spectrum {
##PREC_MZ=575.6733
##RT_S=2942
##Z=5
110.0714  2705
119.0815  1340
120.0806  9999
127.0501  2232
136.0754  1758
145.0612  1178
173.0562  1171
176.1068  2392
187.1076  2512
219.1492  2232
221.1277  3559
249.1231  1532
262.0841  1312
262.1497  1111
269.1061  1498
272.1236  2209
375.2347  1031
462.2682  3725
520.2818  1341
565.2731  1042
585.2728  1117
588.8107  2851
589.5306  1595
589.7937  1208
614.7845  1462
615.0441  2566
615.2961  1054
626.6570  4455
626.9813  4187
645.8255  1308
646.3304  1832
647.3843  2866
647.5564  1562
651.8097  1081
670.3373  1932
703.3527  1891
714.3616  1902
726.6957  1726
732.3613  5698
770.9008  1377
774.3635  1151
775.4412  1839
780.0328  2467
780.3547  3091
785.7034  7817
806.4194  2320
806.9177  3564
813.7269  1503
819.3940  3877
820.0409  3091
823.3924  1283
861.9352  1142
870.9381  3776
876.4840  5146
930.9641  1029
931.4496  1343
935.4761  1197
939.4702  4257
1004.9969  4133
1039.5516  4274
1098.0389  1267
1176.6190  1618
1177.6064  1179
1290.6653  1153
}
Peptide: GDVFTC[Carbamidomethyl]SVMHEALHNHYTQK[Carbamidomethyl]SISR
Estimated confidence: 90%
Modified residues: carbamidomethylation on C6 and carbamidomethylation on K20; Elemental formula: C122H188N38O39S2; Theoretical neutral mass: 2873.3337 Da; Mass error: -1.3 ppm; Share of listed intensity explained: 72%; Cleavages seen: 21 of 23; Order not shown by the fragments: G1-D2, S23-R24
Ions assigned: imm F 120.0806, y19 3+ 785.7034, y18 3+ 732.3613, y7 876.4840, y15 3+ 626.6570, y8 1039.5516, y15 2+ 939.4702, y16 2+ 1004.9969, y20 3+ 819.3940, y14 2+ 870.9381, y4 462.2682, y13 2+ M+1 806.9177, internal FT-CO 221.1277, y5 647.3843, y9 2+ 588.8107, imm H 110.0714, internal SV 187.1076, y13 2+ 806.4194, b3 272.1236, y16 3+ 670.3373, y11 2+ 714.3616, y17 3+ 703.3527, y6 775.4412, y10 2+ M+1 646.3304, imm Y 136.0754, y9 1176.6190, internal FT 249.1231, internal MH 269.1061, y12 2+ 770.9008, y8 2+ 520.2818, internal TC[Carbamidomethyl] 262.0841, y10 2+ 645.8255, y18 2+ 1098.0389, a2 145.0612, b2 173.0562, y10 1290.6653, y14-H2O 2+ 861.9352, y2 262.1497, y3 375.2347, y15-NH3 2+ 930.9641

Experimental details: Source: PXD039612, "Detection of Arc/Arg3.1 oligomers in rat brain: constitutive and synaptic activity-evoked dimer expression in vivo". The sample originates from Rattus norvegicus. Protease for the digest: trypsin. Acquisition: HCD on Orbitrap Exploris 480.